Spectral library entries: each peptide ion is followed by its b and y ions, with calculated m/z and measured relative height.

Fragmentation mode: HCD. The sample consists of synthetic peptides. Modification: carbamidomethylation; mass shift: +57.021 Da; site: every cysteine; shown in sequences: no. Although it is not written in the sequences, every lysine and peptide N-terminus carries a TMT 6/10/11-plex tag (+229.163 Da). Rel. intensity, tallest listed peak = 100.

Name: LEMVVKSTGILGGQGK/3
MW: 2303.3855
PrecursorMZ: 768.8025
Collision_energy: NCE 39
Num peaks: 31
343.2543 38 b1
376.2757 36 y1
433.2972 36 y2
472.2969 48 b2
530.3217 5 y9²⁺
561.3558 12 y3
579.8697 33 b6²⁺
603.3373 31 b3
618.3773 24 y4
623.3857 19 b7²⁺
673.9095 21 b8²⁺
675.3987 83 y5
702.4058 100 b4
752.4666 21 y11²⁺
758.9623 48 b10²⁺
788.4828 50 y6
801.4742 26 b5
802.0008 17 y12²⁺
815.5043 26 b11²⁺
844.0151 10 b12²⁺
851.5350 7 y13²⁺
872.5258 5 b13²⁺
901.5668 7 y7
917.0552 12 y14²⁺
936.5551 5 b14²⁺
958.5883 19 y8
965.0658 5 b15²⁺
981.5765 17 y15²⁺
1059.6360 12 y9
1146.6680 17 y10
1158.7321 2 b6

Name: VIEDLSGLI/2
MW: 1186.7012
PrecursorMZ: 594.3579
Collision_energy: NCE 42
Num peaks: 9
132.1019 8 y1
245.1860 5 y2
329.2386 28 b1
442.3227 24 b2
571.3653 20 b3
686.3922 100 b4
799.4763 17 b5
886.5083 17 b6
943.5298 25 b7

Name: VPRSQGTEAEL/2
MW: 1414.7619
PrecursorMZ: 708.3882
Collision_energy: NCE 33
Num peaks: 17
132.1019 4 y1
261.1445 2 y2
329.2386 44 b1
332.1816 2 y3
399.2452 5 b5²⁺
427.7559 1 b6²⁺
478.2798 3 b7²⁺
542.8011 45 b8²⁺
544.2725 1 y10²⁺
578.3196 24 b9²⁺
582.3925 2 b3
642.8409 100 b10²⁺
797.4831 1 b5
1084.5948 10 b8
1087.5378 32 y10
1155.6320 3 b9
1284.6746 1 b10

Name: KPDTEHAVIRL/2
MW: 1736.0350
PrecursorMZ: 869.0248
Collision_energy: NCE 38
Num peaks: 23
288.2030 10 y2
401.2871 6 y3
500.3555 5 y4
515.3027 20 b5²⁺
571.3926 8 y5
583.8322 82 b6²⁺
587.4281 100 b1
619.3507 87 b7²⁺
668.8849 50 b8²⁺
708.4515 40 y6
725.4269 13 b9²⁺
799.5078 50 b3
803.4775 13 b10²⁺
837.4941 5 y7
900.5555 3 b4
938.5418 77 y8
1029.5980 18 b5
1053.5687 3 y9
1150.6215 66 y10
1166.6570 6 b6
1237.6941 4 b7
1336.7626 2 b8
1449.8466 6 b9

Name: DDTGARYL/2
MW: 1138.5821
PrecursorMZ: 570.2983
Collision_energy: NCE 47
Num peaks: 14
132.1019 10 y1
295.1652 20 y2
345.1971 45 b1
423.2194 14 b6²⁺
451.2664 6 y3
460.2241 100 b2
504.7510 2 b7²⁺
522.3035 4 y4
561.2718 24 b3
579.3250 9 y5
618.2932 91 b4
680.3726 58 y6
689.3303 35 b5
795.3995 20 y7

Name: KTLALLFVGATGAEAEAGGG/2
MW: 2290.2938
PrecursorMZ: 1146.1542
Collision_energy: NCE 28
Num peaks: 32
261.1194 7 y4
390.1619 8 y5
461.1991 7 y6
587.4281 5 b1
590.2416 8 y7
688.4758 3 b2
718.3002 7 y9
736.9839 26 b10²⁺
787.5078 32 b11²⁺
801.5599 6 b3
816.0184 16 b12²⁺
819.3479 13 y10
851.5370 42 b13²⁺
872.5970 13 b4
890.3850 4 y11
916.0583 82 b14²⁺
947.4065 14 y12
951.5768 63 b15²⁺
985.6810 17 b5
1016.0981 100 b16²⁺
1046.4749 7 y13
1051.6167 64 b17²⁺
1080.1274 26 b18²⁺
1098.7651 33 b6
1108.6382 15 b19²⁺
1193.5433 5 y14
1245.8335 25 b7
1344.9019 42 b8
1401.9233 8 b9
1472.9604 19 b10
1574.0082 7 b11
1702.0668 4 b13

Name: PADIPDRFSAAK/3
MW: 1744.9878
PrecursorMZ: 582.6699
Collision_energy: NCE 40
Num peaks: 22
376.2757 22 y1
398.2601 9 b2
447.3128 20 y2
454.7794 33 y6²⁺
497.7796 5 b7²⁺
512.2928 5 y7²⁺
513.2870 100 b3
518.3500 16 y3
560.8193 11 y8²⁺
605.3820 25 y4
617.3613 61 y9²⁺
626.3711 31 b4
650.3484 1 b10²⁺
674.8748 2 y10²⁺
685.8669 2 b11²⁺
710.3933 3 y11²⁺
723.4238 2 b5
752.4504 22 y5
838.4508 13 b6
908.5515 2 y6
1120.6312 4 y8
1419.7793 2 y11

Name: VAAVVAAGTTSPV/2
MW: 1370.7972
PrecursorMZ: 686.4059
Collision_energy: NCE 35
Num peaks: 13
215.1390 100 y2
302.1711 12 y3
329.2386 18 b1
400.2757 6 b2
471.3128 17 b3
570.3813 43 b4
669.4497 48 b5
740.4868 41 b6
811.5239 27 b7
868.5453 18 b8
969.5930 10 b9
1070.6407 1 b10
1157.6727 1 b11